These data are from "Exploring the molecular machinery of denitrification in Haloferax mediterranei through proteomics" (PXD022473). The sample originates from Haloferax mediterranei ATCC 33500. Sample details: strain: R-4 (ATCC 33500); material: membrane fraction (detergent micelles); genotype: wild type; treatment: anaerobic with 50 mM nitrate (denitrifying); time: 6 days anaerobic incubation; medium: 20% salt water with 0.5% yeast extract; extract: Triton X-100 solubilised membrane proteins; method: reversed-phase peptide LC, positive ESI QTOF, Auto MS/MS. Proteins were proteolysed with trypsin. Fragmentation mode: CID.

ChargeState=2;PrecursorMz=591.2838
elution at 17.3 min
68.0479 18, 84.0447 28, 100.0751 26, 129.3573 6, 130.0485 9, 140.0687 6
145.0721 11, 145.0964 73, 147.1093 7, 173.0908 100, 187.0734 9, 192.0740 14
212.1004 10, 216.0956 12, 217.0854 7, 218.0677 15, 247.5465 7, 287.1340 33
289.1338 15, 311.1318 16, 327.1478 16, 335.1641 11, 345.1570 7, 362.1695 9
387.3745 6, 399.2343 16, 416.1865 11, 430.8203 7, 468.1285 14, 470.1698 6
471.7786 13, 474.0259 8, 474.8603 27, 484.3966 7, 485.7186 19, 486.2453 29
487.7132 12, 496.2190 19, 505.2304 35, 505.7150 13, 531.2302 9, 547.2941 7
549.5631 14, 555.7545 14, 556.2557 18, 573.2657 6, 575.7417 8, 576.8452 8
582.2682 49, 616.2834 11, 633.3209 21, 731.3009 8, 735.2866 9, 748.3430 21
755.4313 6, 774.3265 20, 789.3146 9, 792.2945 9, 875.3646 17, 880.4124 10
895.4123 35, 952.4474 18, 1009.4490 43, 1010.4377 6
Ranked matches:
  ATGGFDSEQAAK - highly likely, 90%
Modifications: none; Chemical formula: C49H76N14O20; Precursor mass error: +14.4 ppm; Share of listed intensity explained: 48%; Bond coverage: 5 of 11; From protein: Copper-binding plastocyanin like protein (pcy, I3R9L7); Species: Haloferax mediterranei; Neutral mass: 1180.553 Da; Order not shown by the fragments: S7-K12
Fragment assignments: b2+ 173.0908 | a2+ 145.0964 | precursor-H2O++ 582.2682 | y10+ 1009.4490 | y8+ 895.4123 | y10++ 505.2304 | b4+ 287.1340 | E-H2O immonium 84.0447 | y6+ 633.3209 | y7+ 748.3430 | y11++ iso1 556.2557 | y4-H2O+ 399.2343 | y11++ 555.7545 | internal TGG 216.0956 | b5-H2O+ 416.1865 | b3-H2O+ 212.1004